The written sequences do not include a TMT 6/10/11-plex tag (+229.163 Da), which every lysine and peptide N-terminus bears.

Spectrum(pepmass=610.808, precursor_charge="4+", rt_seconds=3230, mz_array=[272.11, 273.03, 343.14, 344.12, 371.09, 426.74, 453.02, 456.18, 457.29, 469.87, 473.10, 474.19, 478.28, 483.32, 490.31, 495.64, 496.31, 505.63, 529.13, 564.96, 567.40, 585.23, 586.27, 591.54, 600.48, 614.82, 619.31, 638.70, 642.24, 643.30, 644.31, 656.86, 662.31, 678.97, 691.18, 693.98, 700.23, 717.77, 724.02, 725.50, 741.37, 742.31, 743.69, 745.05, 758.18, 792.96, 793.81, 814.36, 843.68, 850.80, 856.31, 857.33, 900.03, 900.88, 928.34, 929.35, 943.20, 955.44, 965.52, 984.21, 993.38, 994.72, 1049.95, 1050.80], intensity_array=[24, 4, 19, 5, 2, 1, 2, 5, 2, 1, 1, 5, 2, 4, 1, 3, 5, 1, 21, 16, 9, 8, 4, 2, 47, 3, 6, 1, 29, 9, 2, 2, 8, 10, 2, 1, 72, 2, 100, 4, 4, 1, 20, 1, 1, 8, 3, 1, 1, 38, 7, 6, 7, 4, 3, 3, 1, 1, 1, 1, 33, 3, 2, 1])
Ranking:
1. HPDADSLYVEEVDVGEIAPR (confidence 0.99)
Molecular formula: C104[13C]4H167N26[15N]O37 | Calculated mass: 2439.2121 Da | Backbone bonds with an ion: 11 of 19 | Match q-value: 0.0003 | From protein: Aminoacyl tRNA synthase complex-interacting multifunctional protein 1 (AIMP1, Q12904) | Protein positions: 168-187 | Species: Homo sapiens | Order not fixed by the main ion series: H1-L7, V9-E10, P19-R20
Labelled peaks:
272.11,y2
343.14,y3
456.18,y4
457.29,y4 iso1
483.32,b7²⁺
564.96,b8²⁺
585.23,y5
586.27,y5 iso1
642.24,y6
643.30,y6 iso1
678.97,b10²⁺
741.37,y7
742.31,y7 iso1
743.69,b11²⁺
792.96,b12²⁺
850.80,b13²⁺
856.31,y8
900.03,b14²⁺
928.34,b15²⁺
993.38,b16²⁺

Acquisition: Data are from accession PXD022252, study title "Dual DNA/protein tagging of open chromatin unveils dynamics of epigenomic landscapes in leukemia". Species of origin: Homo sapiens. Sample conditions: material: nuclear lysate; extract: streptavidin enrichment of biotin-tagged chromatin proteins. Proteolytic enzyme: trypsin. The measurements used LTQ Orbitrap as the mass spectrometer and CID for fragmentation. MS2 resolution: low (0.5 m/z tolerance).